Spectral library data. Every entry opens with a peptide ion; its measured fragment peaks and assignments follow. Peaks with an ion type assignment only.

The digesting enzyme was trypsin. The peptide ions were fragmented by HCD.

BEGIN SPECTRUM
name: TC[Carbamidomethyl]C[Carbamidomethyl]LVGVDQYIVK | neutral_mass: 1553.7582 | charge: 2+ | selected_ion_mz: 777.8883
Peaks
262.086 / 38% <b(2)+>
422.118 / 52% <b(3)+>
520.238 / 17% <int DQYI>
522.328 / 19% <y(4)+>
535.196 / 25% <b(4)+>
765.425 / 26% <y(6)+>
921.504 / 100% <y(8)+>
1020.579 / 53% <y(9)+>
1293.688 / 33% <y(11)+>
END SPECTRUM
Confidence in the match: firm

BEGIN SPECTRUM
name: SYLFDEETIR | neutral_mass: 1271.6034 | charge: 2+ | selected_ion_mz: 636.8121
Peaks
136.076 / 72% <imm(Y)>
158.093 / 4% <y(1)-NH3+>
175.119 / 22% <y(1)+>
223.108 / 100% <a(2)+>
233.093 / 4% <b(2)-H2O+>
251.103 / 47% <b(2)+>
288.204 / 10% <y(2)+>
364.186 / 8% <b(3)+>
389.249 / 8% <y(3)+>
518.292 / 6% <y(4)+>
647.336 / 24% <y(5)+>
762.364 / 49% <y(6)+>
909.433 / 80% <y(7)+>
1022.516 / 41% <y(8)+>
END SPECTRUM
Confidence in the match: firm

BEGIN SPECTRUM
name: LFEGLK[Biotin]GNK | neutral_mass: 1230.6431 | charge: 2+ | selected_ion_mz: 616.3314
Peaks
129.102 / 94% <y(1)-H2O+>
130.086 / 27% <y(1)-NH3+>
147.113 / 57% <y(1)+>
233.165 / 100% <a(2)+>
244.130 / 19% <y(2)-NH3+>
261.159 / 40% <b(2)+>
318.180 / 20% <y(3)+>
525.286 / 7% <int GLK[Biotin]>
559.787 / 6% <y(8)++>
560.285 / 7% <y(8)++ 13C>
672.350 / 25% <y(4)+>
785.445 / 6% <y(5)+>
842.461 / 44% <y(6)+>
953.485 / 23% <b(7)-H2O+>
971.496 / 78% <b(7)+>
1118.559 / 18% <y(8)+>
END SPECTRUM
Confidence in the match: good

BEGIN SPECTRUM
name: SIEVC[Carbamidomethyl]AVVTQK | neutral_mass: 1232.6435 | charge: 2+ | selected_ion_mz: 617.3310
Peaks
129.102 / 11% <y(1)-H2O+>
130.086 / 5% <y(1)-NH3+>
133.043 / 6% <imm(C(cam))>
143.118 / 2% <int AV-CO>
147.113 / 9% <y(1)+>
171.114 / 2% <int AV>
173.129 / 100% <a(2)+>
183.113 / 7% <b(2)-H2O+>
201.124 / 46% <b(2)+>
211.108 / 3% <int EV-H2O>
215.140 / 2% <int IE-CO>
229.119 / 3% <int EV>
230.115 / 4% <int TQ>
232.076 / 3% <int C[Carbamidomethyl]A>
243.135 / 3% <int IE>
257.161 / 3% <y(2)-H2O+>
258.146 / 5% <y(2)-NH3+>
260.107 / 2% <int VC[Carbamidomethyl]>
270.181 / 1% <int AVV>
275.171 / 5% <y(2)+>
330.167 / 20% <b(3)+>
371.138 / 5% <int EVC[Carbamidomethyl]-H2O>
376.220 / 22% <y(3)+>
389.150 / 1% <int EVC[Carbamidomethyl]>
403.218 / 3% <y(7)++>
429.235 / 4% <b(4)+>
430.210 / 5% <int VC[Carbamidomethyl]AV>
457.276 / 2% <y(4)-H2O+>
475.289 / 17% <y(4)+>
574.359 / 8% <y(5)+>
645.395 / 12% <y(6)+>
788.394 / 2% <y(7)-NH3+>
805.425 / 31% <y(7)+>
904.495 / 19% <y(8)+>
1015.529 / 3% <y(9)-H2O+>
1016.515 / 2% <y(9)-NH3+>
1033.537 / 22% <y(9)+>
END SPECTRUM
Confidence in the match: firm